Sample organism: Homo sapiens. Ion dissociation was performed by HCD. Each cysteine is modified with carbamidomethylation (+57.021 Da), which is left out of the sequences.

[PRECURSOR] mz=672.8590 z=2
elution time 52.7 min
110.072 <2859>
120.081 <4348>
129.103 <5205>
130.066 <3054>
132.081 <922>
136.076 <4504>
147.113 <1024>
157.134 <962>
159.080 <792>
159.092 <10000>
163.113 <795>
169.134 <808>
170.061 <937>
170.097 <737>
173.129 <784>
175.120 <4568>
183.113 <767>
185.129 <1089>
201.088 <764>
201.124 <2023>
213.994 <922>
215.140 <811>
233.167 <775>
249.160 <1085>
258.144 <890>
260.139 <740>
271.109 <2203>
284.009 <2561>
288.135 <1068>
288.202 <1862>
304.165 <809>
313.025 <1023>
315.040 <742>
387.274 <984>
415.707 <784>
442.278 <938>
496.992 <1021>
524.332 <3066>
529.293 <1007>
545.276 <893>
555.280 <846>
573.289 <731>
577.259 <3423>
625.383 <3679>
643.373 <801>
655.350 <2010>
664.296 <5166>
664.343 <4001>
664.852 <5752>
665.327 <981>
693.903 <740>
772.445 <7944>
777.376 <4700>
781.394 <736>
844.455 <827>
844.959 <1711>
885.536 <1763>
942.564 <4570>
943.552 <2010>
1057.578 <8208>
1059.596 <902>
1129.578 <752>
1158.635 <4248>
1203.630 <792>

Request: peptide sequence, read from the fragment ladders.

From precursor m/z 672.8590 and charge 2+, the neutral mass comes to 1343.703 Da.

The y-ion series, read from the C-terminus, with a start of 19.018 (water plus a proton):
y1 175.120: +156.102 = R
y2 288.202: +113.082 = L/I
y3 387.274: +99.072 = V
y4 524.332: +137.058 = H
y5 625.383: +101.051 = T
y6 772.445: +147.062 = F
y7 885.536: +113.091 = L/I
y8 942.564: +57.028 = G
y9 1057.578: +115.014 = D
y10 1158.635: +101.057 = T
MH+ - last y ion: 186.08 = W

The spectrum is assigned to WTDGLFTHVLR, calculated mass 1343.699 Da. The masses do not tell L from I, so that choice is not read from the ladders.

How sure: 99%
Fragment annotation: imm(W) (159.09), y9+ (1057.58), y6+ (772.45), y8+ (942.56), y1+ (175.12), imm(F) (120.08), y10+ (1158.64), precursor-NH3++ (664.34), y5+ (625.38), y4+ (524.33), imm(H) (110.07), y2+ (288.20), y7+ (885.54), b2+ (288.14), y9++ (529.29), y3+ (387.27), a2+ (260.14)